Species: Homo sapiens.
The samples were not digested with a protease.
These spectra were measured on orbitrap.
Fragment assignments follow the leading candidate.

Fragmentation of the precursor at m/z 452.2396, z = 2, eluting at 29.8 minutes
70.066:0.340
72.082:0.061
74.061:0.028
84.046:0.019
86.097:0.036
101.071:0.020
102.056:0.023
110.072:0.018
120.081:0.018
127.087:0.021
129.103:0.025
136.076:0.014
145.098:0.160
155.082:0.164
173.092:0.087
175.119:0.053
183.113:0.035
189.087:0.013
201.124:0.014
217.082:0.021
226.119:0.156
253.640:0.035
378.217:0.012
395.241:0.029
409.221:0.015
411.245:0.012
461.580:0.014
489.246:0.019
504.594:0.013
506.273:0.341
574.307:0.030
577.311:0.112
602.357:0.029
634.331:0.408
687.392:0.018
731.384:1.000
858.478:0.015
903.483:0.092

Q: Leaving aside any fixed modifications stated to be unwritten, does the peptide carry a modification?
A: No, none to report.

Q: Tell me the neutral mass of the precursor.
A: 902.465 Da, from (m/z − 1.00728) × 2.

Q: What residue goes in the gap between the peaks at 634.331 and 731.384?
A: Delta = 97.053; match: proline (P) (residue mass 97.053).

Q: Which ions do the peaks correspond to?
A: 175.12 (y1 +R); 409.22 (y3 +AY); 506.27 (y4 +P); 253.64 (y4++); 577.31 (y5 +A); 634.33 (y6 +G); 731.38 (y7 +P); 173.09 (b2 +TA); 489.25 (y4-NH3); 155.08 (b2-H2O); 74.06 (a1); 145.10 (a2); 226.12 (int. APG); 70.07 (P immonium); 136.08 (Y immonium)

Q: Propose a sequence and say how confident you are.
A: TAPGAPAYR [confident]

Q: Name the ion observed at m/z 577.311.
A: The identity of the m/z 577.311 peak is y5: the last 5 residues (APAYR), charge 1+.

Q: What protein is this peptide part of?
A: Unconventional myosin-Va (MYO5A, Q9Y4I1), residues 1238 to 1246.

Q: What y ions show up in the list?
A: y1, y3, y4, y5, y6 and y7.

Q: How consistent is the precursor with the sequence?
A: Calculated m/z: 452.2378; error: +4.0 ppm.